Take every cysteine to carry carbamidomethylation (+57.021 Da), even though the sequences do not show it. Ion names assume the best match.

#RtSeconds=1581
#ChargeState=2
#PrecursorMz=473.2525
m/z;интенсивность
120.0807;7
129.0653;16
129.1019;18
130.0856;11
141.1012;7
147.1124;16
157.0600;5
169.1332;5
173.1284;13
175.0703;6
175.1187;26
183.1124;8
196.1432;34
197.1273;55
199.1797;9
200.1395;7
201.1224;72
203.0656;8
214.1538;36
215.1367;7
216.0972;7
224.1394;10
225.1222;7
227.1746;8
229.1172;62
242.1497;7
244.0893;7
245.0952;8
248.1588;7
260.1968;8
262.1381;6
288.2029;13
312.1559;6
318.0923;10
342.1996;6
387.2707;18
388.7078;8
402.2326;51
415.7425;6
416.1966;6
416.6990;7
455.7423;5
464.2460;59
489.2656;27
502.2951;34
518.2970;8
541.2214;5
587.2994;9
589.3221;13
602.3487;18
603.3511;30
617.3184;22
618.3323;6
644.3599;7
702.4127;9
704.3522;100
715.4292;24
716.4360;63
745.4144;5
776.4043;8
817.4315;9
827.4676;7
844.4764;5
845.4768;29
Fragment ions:
mz,ion
175.1187,y1+
288.2029,y2+
387.2707,y3+
502.2951,y4+
617.3184,y5+
704.3522,y6+
817.4315,y7+
242.1497,b2+
224.1394,b2-H2O+
225.1222,b2-NH3+
312.1559,b3-NH3+
541.2214,b5-H2O+
214.1538,a2+
464.2460,precursor-H2O++
318.0923,int. SDD
Peptide call: QISDDVLR (prob. 0.99)
Mods: none
Formula: C39H68N12O15
Intensity explained: 32%
Cleavages seen: 7 of 7
From protein: Membrane-associated protein gex-3 (gex-3, P55163)
Protein's organism: Caenorhabditis elegans
Observed mass: 944.490 Da

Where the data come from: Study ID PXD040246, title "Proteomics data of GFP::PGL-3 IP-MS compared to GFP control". The biological source of the sample is Caenorhabditis elegans. Recorded for this sample: material: embryos; treatment: heat stress (26 °C); extract: GFP-Trap immunoprecipitation. Cleavage enzyme: trypsin. Note that the data were acquired on Orbitrap Exploris 480 with HCD fragmentation.